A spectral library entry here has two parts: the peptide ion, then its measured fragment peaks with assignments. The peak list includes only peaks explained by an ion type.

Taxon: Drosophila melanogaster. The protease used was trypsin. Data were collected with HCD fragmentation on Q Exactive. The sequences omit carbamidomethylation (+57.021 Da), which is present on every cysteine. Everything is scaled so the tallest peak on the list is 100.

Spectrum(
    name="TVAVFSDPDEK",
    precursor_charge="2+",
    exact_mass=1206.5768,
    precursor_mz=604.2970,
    mass=[120.081, 129.102, 130.086, 147.113, 173.128, 201.123, 258.145, 272.162, 276.155, 342.130, 470.228, 488.236, 690.294, 837.359],
    ab=[7.2, 100.0, 4.8, 12.3, 40.6, 18.8, 6.6, 8.1, 7.9, 6.1, 3.6, 20.4, 2.9, 2.5],
    label=["imm. F", "y1-H2O", "y1-NH3", "y1", "a2", "b2", "y2-H2O", "b3", "y2", "internal PDE", "y4-H2O", "y4", "y6", "y7"]
)
Reliability: 99%

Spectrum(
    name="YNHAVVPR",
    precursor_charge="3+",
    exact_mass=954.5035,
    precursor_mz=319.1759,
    mass=[110.072, 136.076, 158.093, 175.119, 252.108, 255.146, 272.172, 371.241, 415.173, 470.307, 541.346],
    ab=[88.3, 100.0, 12.2, 62.5, 14.4, 22.8, 56.1, 12.8, 23.5, 15.8, 25.7],
    label=["imm. H", "imm. Y", "y1-NH3", "y1", "internal NH", "y2-NH3", "y2", "y3", "b3", "y4", "y5"]
)
Reliability: 99%